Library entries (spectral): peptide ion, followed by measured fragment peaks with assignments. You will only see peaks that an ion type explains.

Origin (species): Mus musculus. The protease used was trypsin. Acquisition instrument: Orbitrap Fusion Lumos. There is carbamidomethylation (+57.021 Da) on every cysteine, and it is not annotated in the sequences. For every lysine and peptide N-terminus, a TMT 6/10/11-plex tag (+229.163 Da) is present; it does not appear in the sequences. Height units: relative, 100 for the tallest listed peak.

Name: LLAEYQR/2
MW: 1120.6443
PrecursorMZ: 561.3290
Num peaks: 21
101.071 5 immonium Q
112.087 4 immonium R-NH3
136.075 26 immonium Y
158.092 8 y1-NH3
175.119 37 y1
230.170 100 whole tag
286.151 11 y2-NH3
292.129 6 int YQ
303.177 4 y2
315.259 20 a1
343.254 37 b1
449.214 13 y3-NH3
456.339 32 b2
466.241 24 y3
527.376 36 b3
628.423 14 a4
656.419 82 b4
666.321 15 y5
779.406 28 y6
791.485 6 a5
819.483 20 b5
Chance of being right: 98%

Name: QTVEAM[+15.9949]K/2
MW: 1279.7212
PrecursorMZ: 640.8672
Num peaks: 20
230.170 25 whole tag
330.234 7 a1
358.229 13 b1
376.275 7 y1
431.281 3 a2
459.276 9 b2
459.313 5 y2-CH4SO
530.350 13 a3
540.335 1 b3-H2O
558.345 8 b3
594.348 1 y3
608.868 100 precursor-CH4SO^2
659.392 11 a4
687.387 13 b4
730.431 1 a5
758.423 7 b5
758.463 3 y5-CH4SO
841.462 3 b6-CH4SO
859.508 8 y6-CH4SO
923.505 2 y6
Chance of being right: 99%